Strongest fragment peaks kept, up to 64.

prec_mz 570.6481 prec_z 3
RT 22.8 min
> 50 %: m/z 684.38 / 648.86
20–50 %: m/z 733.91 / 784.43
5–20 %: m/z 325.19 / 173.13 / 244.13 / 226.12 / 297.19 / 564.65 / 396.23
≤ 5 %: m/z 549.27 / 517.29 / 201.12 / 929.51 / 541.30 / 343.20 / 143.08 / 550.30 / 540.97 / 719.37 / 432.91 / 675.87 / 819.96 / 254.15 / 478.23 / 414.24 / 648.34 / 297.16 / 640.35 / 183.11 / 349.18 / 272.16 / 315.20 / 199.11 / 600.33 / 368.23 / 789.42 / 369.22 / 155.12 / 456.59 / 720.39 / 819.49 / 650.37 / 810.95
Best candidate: AATVAPNRPIAVAESSR (near certain)
Explained intensity: 90% | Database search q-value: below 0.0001 | Protein match: Dihydrolipoamide acetyltransferase component of pyruvate dehydrogenase complex (pdhC2, A0A0D8FX82) | Species: Ferrimicrobium acidiphilum | Observed mass: 1708.922 Da | Order taken from the database: N7-R8, P9-I10, S15-R17
Identified fragments: 143.08 b2, 173.13 internal TV-CO, 183.11 internal TV-H2O, 201.12 internal TV, 226.12 b3-H2O, 244.13 b3, 254.15 internal ATV-H2O, 272.16 internal ATV, 315.20 a4, 325.19 b4-H2O, 343.20 b4, 349.18 y3, 369.22 internal TVAP, 396.23 b5-H2O, 414.24 b5, 478.23 y4, 549.27 y5, 564.65 precursor-H2O^3, 600.33 y11^2, 640.35 y12-NH3^2, 648.34 y6, 648.86 y12^2, 675.87 y13-NH3^2, 684.38 y13^2, 719.37 y7, 733.91 y14^2, 784.43 y15^2, 810.95 y16-H2O^2, 819.96 y16^2, 929.51 y9

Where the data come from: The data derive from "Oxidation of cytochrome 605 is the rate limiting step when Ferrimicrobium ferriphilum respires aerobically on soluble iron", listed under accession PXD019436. The biological material was derived from Ferrimicrobium acidiphilum DSM 19497. Sample conditions: strain: DSM 19497; material: cells. Proteolysis: trypsin. MS instrument: Orbitrap Fusion | fragmentation: HCD.